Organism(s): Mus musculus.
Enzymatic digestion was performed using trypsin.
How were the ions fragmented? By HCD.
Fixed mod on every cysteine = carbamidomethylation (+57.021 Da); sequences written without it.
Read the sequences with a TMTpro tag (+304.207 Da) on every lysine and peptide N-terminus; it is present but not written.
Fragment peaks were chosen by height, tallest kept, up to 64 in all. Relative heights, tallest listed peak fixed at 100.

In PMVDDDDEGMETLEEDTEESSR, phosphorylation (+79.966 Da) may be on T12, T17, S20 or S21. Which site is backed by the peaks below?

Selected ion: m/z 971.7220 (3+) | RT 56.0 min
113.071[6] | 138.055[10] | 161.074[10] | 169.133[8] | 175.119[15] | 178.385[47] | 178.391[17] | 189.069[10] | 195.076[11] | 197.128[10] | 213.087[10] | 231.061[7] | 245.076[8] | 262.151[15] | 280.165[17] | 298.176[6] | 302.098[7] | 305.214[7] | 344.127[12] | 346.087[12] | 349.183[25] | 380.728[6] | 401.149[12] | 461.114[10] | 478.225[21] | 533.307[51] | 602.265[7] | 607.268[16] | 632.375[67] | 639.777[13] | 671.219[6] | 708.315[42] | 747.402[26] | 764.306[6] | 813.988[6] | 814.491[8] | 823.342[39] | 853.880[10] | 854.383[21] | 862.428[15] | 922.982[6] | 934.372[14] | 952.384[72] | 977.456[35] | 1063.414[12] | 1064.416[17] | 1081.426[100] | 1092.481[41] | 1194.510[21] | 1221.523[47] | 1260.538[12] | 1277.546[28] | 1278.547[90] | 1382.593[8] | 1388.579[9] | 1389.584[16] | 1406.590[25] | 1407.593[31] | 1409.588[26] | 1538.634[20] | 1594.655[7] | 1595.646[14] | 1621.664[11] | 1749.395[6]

Position of the modification: T12. Written out: PMVDDDDEGMET(ph)LEEDTEESSR. The ion evidence from y6 at 708.315, y8 at 952.384 and y9 at 1081.426 matches a modified T12 and not a modification on T17. y6 at 708.315, y8 at 952.384 and y9 at 1081.426: consistent with T12, not with S20. T12 accounts for y6 at 708.315, y8 at 952.384 and y9 at 1081.426, which S21 cannot do.

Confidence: almost certain
Fragment ions: 175.119 is y1; 262.151 is y2; 349.183 is y3; 478.225 is y4; 607.268 is y5; 708.315 is y6; 823.342 is y7; 952.384 is y8; 1081.426 is y9; 1194.510 is y10; 533.307 is b2; 632.375 is b3; 747.402 is b4; 862.428 is b5; 977.456 is b6; 1092.481 is b7; 1221.523 is b8; 1278.547 is b9; 1409.588 is b10; 1538.634 is b11; 934.372 is y8-H2O; 1063.414 is y9-H2O; 1277.546 is y11-H3PO4; 1406.590 is y12-H3PO4; 1594.655 is y14-H3PO4; 1260.538 is b9-H2O; 1621.664 is b12-H3PO4; 161.074 is int(GM-CO); 189.069 is int(GM); 231.061 is int(DD); 245.076 is int(DE); 302.098 is int(DEG); 346.087 is int(DDD); 461.114 is int(DDDD); 305.214 is whole tag; 1407.593 is y12-H3PO4 13C